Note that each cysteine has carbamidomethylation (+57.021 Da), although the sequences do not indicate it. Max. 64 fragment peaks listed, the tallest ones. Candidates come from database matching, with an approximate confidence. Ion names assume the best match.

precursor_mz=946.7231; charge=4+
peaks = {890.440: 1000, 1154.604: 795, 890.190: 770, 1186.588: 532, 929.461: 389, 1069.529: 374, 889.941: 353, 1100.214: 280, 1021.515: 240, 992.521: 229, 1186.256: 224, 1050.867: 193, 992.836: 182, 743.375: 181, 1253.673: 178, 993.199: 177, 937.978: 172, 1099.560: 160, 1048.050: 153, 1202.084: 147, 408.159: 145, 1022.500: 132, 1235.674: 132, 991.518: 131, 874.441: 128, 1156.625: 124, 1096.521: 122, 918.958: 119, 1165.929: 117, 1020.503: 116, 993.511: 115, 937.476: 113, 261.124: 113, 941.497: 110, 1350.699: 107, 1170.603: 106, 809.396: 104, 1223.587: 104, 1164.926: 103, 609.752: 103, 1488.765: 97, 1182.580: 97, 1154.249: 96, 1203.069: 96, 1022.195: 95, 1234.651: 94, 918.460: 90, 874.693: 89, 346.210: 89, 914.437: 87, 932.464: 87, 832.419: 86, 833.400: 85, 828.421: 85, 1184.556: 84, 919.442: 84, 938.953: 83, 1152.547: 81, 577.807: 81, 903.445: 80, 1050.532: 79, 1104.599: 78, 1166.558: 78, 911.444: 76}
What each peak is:
346.210,y3 +AQK
832.419,y7
929.461,y8 +P
1154.604,y10 +PK
577.807,y10(2+)
1253.673,y11 +V
991.518,y17(2+)
1048.050,y18(2+) +L
1104.599,y19(2+) +I
1234.651,y21(2+) +EM
992.521,y25(3+)
1021.515,y26(3+) +S
1050.532,y27(3+) +S
1099.560,y28(3+) +M[Oxidation]
1186.256,y30(3+) +PY
889.941,y30(4+)
911.444,y8-H2O
1235.674,y11-H2O
1350.699,y23-H2O(2+)
408.159,int(PYM[Oxidation])
890.190,y30(4+) M+1
890.440,y30(4+) M+2
1050.867,y27(3+) M+1
1186.588,y30(3+) M+1
Sequences that fit:
1) INPYM[Oxidation]SSPCHIEMILTEKEQIVPKPEEEVAQK (0.75)
2) INPYMSSPCHIEM[Oxidation]ILTEKEQIVPKPEEEVAQK (0.15)
The fragments leave the site open.
Observed mass: 3782.863 Da

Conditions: Species of origin: Homo sapiens. The peptides result from digestion with trypsin. Mass spectrometer Q Exactive HF, fragmentation HCD.